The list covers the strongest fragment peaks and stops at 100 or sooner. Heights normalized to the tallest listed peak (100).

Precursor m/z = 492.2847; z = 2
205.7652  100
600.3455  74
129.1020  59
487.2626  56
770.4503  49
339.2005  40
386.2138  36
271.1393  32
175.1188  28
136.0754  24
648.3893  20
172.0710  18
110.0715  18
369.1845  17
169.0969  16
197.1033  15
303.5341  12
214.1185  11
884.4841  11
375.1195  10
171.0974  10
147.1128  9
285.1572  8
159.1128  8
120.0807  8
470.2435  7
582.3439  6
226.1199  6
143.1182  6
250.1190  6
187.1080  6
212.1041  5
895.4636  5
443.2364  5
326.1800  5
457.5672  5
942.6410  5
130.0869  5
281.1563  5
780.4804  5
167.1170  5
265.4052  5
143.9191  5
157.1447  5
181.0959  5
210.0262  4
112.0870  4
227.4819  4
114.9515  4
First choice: VNGLITPNR
Probability: 99%
Calculated mass: 982.5560 Da | Precursor mass error: -1.1 ppm | Matched intensity: 42% | Neutral mass: 982.555 Da
Ion assignments: {"y1+": 175.1188, "y3+": 386.2138, "y4+": 487.2626, "y5+": 600.3455, "y7+": 770.4503, "b2+": 214.1185, "b3+": 271.1393, "y3-NH3+": 369.1845, "NG internal": 172.0710, "PN internal": 212.1041, "NGL internal": 285.1572, "R-NH3 immonium": 112.0870}

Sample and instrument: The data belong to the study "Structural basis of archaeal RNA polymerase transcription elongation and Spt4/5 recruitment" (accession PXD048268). The sample material stems from Pyrococcus furiosus. Structure-function study of archaeal RNA polymerase and Spt4/5 in Pyrococcus furiosus. Affinity purification-mass spectrometry compared His-tagged RNA polymerase (rpoD-tagged strain) pulldowns with a His-tag-only control strain to identify interacting proteins, four replicates each. Conditions of this sample: material: His-tag affinity eluate from cell lysate; genotype: His-tagged rpoD (RNA polymerase subunit D); treatment: pulldown bait: His-tagged RNA polymerase; time: 12 hours growth; medium: half-strength SME with yeast extract, peptone, pyruvate; setting: 95 °C, anaerobic. Enzyme used for proteolysis: trypsin. The measurements were made on Q Exactive HF.